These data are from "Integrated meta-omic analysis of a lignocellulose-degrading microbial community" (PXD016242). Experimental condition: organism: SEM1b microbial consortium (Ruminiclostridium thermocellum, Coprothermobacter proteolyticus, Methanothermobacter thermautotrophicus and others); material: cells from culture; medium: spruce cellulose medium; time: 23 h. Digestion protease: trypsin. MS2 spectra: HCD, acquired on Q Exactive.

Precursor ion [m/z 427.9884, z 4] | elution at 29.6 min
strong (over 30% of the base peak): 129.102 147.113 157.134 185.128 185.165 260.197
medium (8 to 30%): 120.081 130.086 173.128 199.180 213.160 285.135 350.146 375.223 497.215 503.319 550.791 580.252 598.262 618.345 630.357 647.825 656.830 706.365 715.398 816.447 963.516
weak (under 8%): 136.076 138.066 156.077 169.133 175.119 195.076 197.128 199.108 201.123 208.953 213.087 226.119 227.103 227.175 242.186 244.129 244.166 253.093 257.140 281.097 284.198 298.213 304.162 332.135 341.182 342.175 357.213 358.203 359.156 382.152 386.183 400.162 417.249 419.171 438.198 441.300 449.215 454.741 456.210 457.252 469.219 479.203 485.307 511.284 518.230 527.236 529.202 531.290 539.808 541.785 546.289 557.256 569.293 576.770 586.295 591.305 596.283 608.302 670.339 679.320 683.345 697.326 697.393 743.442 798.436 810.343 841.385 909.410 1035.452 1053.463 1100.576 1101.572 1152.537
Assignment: IAIVPDHFTPN[+0.9840]KDIK
Confidence in the match: 0.50
Other contenders: IALVPDHFTPN[+0.9840]KDIK (confidence 0.50)
The sequence fits with Ile and with Leu.
Precursor neutral mass: 1707.924 Da
Assigned peaks under the best match:
| m/z | ion |
|---|---|
| 120.081 | imm(F) |
| 129.102 | y1-H2O |
| 130.086 | y1-NH3 |
| 147.113 | y1 |
| 157.134 | a2 |
| 169.133 | int. VP-CO |
| 185.128 | b2 |
| 185.165 | int. IV-CO |
| 197.128 | int. VP |
| 199.108 | int. TP |
| 213.087 | int. PD |
| 213.160 | int. IV |
| 242.186 | y2-H2O |
| 244.129 | int. N[+0.9840]K |
| 253.093 | int. DH |
| 257.140 | int. HF-CO |
| 260.197 | y2 |
| 284.198 | int. AIV |
| 285.135 | int. HF |
| 298.213 | b3 |
| 341.182 | int. PN[+0.9840]K |
| 350.146 | int. PDH |
| 357.213 | y3-H2O |
| 358.203 | y6(2+) |
| 359.156 | int. N[+0.9840]KD |
| 375.223 | y3 |
| 386.183 | int. HFT |
| 400.162 | int. DHF |
| 449.215 | int. VPDH |
| 456.210 | int. PN[+0.9840]KD |
| 485.307 | y4-H2O |
| 497.215 | int. PDHF |
| 503.319 | y4 |
| 541.785 | y9-H2O(2+) |
| 550.791 | y9(2+) |
| 569.293 | int. PN[+0.9840]KDI |
| 598.262 | int. PDHFT |
| 608.302 | y10(2+) |
| 618.345 | y5 |
| 647.825 | y11-H2O(2+) |
| 656.830 | y11(2+) |
| 697.393 | y6-H2O |
| 706.365 | y12(2+) |
| 715.398 | y6 |
| 816.447 | y7 |
| 963.516 | y8 |
| 1100.576 | y9 |
| 1101.572 | y9 iso1 |